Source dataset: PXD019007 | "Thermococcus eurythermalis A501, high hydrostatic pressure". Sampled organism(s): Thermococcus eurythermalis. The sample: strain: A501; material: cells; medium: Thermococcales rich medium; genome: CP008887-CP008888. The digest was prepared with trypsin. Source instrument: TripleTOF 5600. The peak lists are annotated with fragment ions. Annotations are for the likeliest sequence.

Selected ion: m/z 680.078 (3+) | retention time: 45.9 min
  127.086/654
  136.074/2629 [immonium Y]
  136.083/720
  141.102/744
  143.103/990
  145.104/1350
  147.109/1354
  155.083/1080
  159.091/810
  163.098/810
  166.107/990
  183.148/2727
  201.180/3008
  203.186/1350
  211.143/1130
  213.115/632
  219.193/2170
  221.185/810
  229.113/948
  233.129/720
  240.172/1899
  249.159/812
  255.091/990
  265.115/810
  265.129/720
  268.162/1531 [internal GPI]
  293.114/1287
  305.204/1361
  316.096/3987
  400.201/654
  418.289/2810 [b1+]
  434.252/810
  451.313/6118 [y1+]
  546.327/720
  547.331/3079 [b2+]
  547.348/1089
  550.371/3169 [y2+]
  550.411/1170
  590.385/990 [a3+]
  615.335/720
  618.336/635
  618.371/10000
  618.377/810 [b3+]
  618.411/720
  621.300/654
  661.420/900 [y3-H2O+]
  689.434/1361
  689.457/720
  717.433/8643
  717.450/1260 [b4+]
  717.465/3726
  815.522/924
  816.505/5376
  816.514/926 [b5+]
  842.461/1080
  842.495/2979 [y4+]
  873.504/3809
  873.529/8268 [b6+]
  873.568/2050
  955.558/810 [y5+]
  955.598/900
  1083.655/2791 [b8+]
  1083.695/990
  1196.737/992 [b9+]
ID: [iTRAQ8plex]-IEAVVGPIIYEVK[iTRAQ8plex] (0.99)
PTMs: an iTRAQ 8-plex tag on the N-terminus and an iTRAQ 8-plex tag on K13; Theoretical neutral mass: 2037.2335 Da; Matched intensity: 33%; Bond coverage: 10 of 12; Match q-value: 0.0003; Order not fixed by the main ion series: P7-I8, Y10-E11